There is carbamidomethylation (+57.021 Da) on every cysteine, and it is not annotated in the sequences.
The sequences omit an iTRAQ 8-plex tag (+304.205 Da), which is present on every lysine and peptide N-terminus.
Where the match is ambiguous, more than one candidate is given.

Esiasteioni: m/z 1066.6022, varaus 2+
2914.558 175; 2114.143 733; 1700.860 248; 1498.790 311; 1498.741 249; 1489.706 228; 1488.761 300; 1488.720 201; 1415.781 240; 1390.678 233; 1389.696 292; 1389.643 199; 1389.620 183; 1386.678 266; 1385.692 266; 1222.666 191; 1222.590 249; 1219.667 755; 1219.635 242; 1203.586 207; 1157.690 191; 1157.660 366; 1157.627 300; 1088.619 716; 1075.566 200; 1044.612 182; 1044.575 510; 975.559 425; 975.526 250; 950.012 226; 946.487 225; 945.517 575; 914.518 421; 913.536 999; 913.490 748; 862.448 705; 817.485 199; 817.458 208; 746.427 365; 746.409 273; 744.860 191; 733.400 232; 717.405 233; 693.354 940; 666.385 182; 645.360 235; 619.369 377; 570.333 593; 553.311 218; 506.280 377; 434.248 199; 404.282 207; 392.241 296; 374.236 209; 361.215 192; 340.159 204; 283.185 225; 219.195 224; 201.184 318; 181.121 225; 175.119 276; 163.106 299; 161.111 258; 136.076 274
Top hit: SNLNEILMPVFPGQLR (99%)
PTMs: only the fixed ones; Molecular formula: C89[13C]7H158N25[15N]O26S; Share of listed intensity explained: 34%; Bond coverage: 11 of 15; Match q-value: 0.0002; Precursor neutral mass: 2131.190 Da; Order taken from the database: P9-V10, P12-L15
Matched peaks: 913.536 (y8), 1219.667 (b8), 1088.619 (b7), 862.448 (b5), 570.333 (y5), 1044.575 (y9), 506.280 (b2), 619.369 (b3), 1157.660 (y10), 392.241 (b1), 175.119 (y1), 975.526 (b6), 1415.781 (b10), 717.405 (y6), 733.400 (b4), 553.311 (y5-NH3)
Probably co-isolated: EAQLAQYNYILVVGEQEAETGQVSVR/3 at m/z 1066.90, with 361.215 (y3), 645.360 (y6), 746.409 (y7), 746.427 (b4), 946.487 (y9), 1203.586 (y11), 1385.692 (b9), 1488.720 (y14)

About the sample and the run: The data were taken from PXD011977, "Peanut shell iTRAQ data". The sample is from Arachis hypogaea. The proteins were cleaved with trypsin. Analysis was carried out on TripleTOF 5600.